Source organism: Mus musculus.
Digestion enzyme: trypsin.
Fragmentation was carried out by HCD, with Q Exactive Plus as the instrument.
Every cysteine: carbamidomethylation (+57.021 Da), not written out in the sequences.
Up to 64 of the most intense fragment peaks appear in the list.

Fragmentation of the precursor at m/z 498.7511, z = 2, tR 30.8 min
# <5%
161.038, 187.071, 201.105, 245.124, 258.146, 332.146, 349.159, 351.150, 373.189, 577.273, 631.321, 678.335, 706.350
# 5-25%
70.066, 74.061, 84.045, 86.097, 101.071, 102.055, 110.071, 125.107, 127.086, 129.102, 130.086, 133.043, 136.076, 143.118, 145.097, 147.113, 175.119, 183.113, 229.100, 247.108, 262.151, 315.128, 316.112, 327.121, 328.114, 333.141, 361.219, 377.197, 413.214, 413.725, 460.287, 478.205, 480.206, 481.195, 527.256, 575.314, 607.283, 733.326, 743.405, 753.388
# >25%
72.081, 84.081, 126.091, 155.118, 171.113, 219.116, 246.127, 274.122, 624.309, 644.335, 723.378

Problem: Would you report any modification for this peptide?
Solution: No, none.

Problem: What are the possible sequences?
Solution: CIVPNHEK [0.99]

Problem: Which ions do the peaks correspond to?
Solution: 246.127 (a2), 624.309 (y5), 274.122 (b2), 72.081 (immonium V), 84.081 (immonium K-NH3), 723.378 (y6), 129.102 (y1-H2O), 110.071 (immonium H), 133.043 (a1), 413.214 (y3), 86.097 (immonium L/I), 84.045 (immonium E-H2O), 147.113 (y1), 70.066 (immonium P), 607.283 (y5-NH3), 130.086 (y1-NH3), 478.205 (internal PNHE), 102.055 (immonium E), 527.256 (y4), 349.159 (internal PNH), 373.189 (b3), 706.350 (y6-NH3), 258.146 (y2-H2O)

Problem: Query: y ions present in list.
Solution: y1, y3, y4, y5 and y6.

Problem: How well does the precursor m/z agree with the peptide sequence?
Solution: From the calculated m/z, 498.7502, an error of +1.8 ppm follows.

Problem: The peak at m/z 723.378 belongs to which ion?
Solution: What appears at m/z 723.378 is y6, namely the last 6 residues (VPNHEK), charge 1+.

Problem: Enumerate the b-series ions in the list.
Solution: b2 and b3.